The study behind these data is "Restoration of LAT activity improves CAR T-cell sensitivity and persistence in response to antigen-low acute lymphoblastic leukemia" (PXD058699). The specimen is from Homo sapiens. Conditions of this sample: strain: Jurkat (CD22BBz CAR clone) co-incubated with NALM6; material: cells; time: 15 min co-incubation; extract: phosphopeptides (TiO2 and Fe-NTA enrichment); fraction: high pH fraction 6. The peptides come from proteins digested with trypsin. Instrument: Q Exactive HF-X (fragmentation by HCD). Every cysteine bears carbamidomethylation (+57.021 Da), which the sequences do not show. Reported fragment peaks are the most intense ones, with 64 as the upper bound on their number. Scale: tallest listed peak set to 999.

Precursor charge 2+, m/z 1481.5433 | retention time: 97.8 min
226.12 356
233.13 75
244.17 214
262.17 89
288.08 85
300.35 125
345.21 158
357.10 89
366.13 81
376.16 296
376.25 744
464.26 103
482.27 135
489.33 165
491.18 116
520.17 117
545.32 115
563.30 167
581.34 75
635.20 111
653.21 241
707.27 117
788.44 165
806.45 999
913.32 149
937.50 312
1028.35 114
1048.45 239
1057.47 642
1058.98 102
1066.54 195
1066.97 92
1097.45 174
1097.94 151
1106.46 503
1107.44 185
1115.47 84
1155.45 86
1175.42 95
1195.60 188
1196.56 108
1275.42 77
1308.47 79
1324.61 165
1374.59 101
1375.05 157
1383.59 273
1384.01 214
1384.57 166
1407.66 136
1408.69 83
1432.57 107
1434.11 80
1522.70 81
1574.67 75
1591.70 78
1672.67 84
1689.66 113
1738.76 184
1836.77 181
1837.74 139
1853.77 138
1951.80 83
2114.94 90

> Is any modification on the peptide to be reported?
Yes. On the peptide: phosphorylation on S11 and phosphorylation on T13.

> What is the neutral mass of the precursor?
In daltons, 2961.072, from (m/z − 1.00728) × 2.

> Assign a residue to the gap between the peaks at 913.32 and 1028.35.
The residue matching the gap of 115.03 is aspartate (D), residue mass 115.03.

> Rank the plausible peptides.
DGDSYDPYDFS(ph)DT(ph)EEEMPQVHTPK
Confidence in the match: 0.99
Lower-ranked matches: n/a

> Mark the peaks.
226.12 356 internal PQ
233.13 75 ?
244.17 214 y2
262.17 89 ?
288.08 85 b3
300.35 125 ?
345.21 158 y3
357.10 89 b4-H2O
366.13 81 internal DSY
376.16 296 ?
376.25 744 ?
464.26 103 y4-H2O
482.27 135 y4
489.33 165 ?
491.18 116 internal DPYD
520.17 117 b5-H2O
545.32 115 ?
563.30 167 internal PQVHT
581.34 75 y5
635.20 111 b6-H2O
653.21 241 b6
707.27 117 ?
788.44 165 y7-H2O
806.45 999 y7
913.32 149 b8
937.50 312 y8
1028.35 114 b9
1048.45 239 ?
1057.47 642 ?
1058.98 102 ?
1066.54 195 y9
1066.97 92 ?
1097.45 174 ?
1097.94 151 ?
1106.46 503 y18-H3PO4²⁺
1107.44 185 ?
1115.47 84 ?
1155.45 86 y18²⁺
1175.42 95 b10
1195.60 188 ?
1196.56 108 ?
1275.42 77 ?
1308.47 79 ?
1324.61 165 y11
1374.59 101 ?
1375.05 157 y23-H3PO4²⁺
1383.59 273 ?
1384.01 214 ?
1384.57 166 ?
1407.66 136 y12-H3PO4
1408.69 83 ?
1432.57 107 parent-H3PO4²⁺
1434.11 80 ?
1522.70 81 y13-H3PO4
1574.67 75 ?
1591.70 78 ?
1672.67 84 ?
1689.66 113 ?
1738.76 184 ?
1836.77 181 y15-H3PO4
1837.74 139 ?
1853.77 138 ?
1951.80 83 y16-H3PO4
2114.94 90 ?

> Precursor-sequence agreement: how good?
m/z (calc) = 1481.5379; error = +3.6 ppm.

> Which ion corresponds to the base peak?
The ion observed at m/z 806.45 is y7. It represents the last 7 residues (PQVHTPK), charge 1+.

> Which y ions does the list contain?
y2, y3, y4, y5, y7, y8, y9, y11 and y18.

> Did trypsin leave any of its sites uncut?
No.